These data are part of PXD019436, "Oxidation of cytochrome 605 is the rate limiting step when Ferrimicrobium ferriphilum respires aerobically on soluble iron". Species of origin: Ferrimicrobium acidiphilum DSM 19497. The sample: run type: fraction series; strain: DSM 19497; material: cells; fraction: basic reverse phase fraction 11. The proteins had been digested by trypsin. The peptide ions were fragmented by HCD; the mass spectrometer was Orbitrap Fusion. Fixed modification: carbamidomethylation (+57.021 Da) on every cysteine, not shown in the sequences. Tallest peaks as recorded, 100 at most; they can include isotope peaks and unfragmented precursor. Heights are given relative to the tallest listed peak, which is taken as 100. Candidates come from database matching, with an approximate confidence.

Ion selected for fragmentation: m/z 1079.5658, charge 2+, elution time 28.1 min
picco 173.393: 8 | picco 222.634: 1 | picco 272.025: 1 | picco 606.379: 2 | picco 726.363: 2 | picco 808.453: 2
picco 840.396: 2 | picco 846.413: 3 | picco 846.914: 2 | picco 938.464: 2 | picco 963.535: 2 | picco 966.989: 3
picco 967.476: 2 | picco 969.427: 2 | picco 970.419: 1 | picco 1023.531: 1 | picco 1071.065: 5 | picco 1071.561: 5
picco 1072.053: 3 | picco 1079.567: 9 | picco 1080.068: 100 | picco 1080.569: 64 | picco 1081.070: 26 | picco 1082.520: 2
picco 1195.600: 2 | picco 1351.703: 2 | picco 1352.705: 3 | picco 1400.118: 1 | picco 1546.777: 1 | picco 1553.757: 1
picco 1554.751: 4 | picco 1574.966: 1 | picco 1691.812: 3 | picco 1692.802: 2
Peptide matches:
#1 LLGAIHSDGVILENPTSHER (strong, 90%)
Modifications: none
Calculated monoisotopic mass: 2157.1178 Da
Mass error: -0.4 ppm
Protein: IgGFc-binding protein N-terminal domain-containing protein (FEAC_00790, A0A0D8FYY6)
Location: 45-64
Precursor neutral mass: 2157.117 Da
Stretches of unproven order: L1-H6, S7-D8, G9-V10, P15-R20
Peak annotations: 726.363 (y6); 840.396 (y7); 963.535 (b10); 969.427 (y8); 1071.065 (p-NH3^2+); 1071.561 (p-NH3^2+ iso1); 1079.567 (p^2+); 1082.520 (y9); 1195.600 (y10); 1351.703 (y12); 1352.705 (y12 iso1); 1553.757 (y14)